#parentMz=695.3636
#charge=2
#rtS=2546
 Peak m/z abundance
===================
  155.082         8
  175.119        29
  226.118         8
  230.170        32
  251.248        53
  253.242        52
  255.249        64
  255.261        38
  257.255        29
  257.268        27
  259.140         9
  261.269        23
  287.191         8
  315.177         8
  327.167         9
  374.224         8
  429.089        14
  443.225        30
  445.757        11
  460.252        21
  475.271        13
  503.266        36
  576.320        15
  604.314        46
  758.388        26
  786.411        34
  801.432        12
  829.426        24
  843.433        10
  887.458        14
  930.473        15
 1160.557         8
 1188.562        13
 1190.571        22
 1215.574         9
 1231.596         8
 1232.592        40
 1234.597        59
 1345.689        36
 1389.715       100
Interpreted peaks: 175.12 (y1), 460.25 (y4), 786.41 (y8), 887.46 (y9), 287.19 (b1), 374.22 (b2), 503.27 (b3), 604.31 (b4), 758.39 (b6), 829.43 (b7), 930.47 (b8), 259.14 (y2-NH3), 443.23 (y4-NH3), 475.27 (a3), 576.32 (a4), 801.43 (a7), 1389.72 (precursor), 226.12 (internal PGA), 327.17 (internal TPGA), 230.17 (intact tag)
Peptide call: (+229.16)-GSETPGATPSTR
Confidence in the match: very strong
Calculated monoisotopic mass: 1388.7099 Da | Matched intensity: 48% | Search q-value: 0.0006 | Protein: Splicing factor 3B subunit 1 (A0A3Q2CCI5) | Protein positions: 253-264 | Taxon: Cyprinodon variegatus | Observed mass: 1388.713 Da | Order not fixed by the main ion series: P5-G6, P9-T11

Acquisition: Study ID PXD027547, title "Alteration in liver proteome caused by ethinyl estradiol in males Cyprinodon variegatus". The sample material stems from Cyprinodon variegatus. The study asks how the synthetic estrogen ethinyl estradiol changes the liver proteome of adult male sheepshead minnow. Fish were exposed to 100 ng/L ethinyl estradiol or a DMSO solvent control for 7 days. Five pools per treatment, each of three fish, were labelled in one TMT10-plex set and split into 8 fractions. Recorded for this sample: run type: fraction series; material: liver; sex: male; TMT mix: 5 ethinyl estradiol 100 ng/L pools and 5 solvent control (DMSO) pools; time: 7 days exposure. Digestion of the proteins employed trypsin. Instrument of acquisition: LTQ Orbitrap Elite.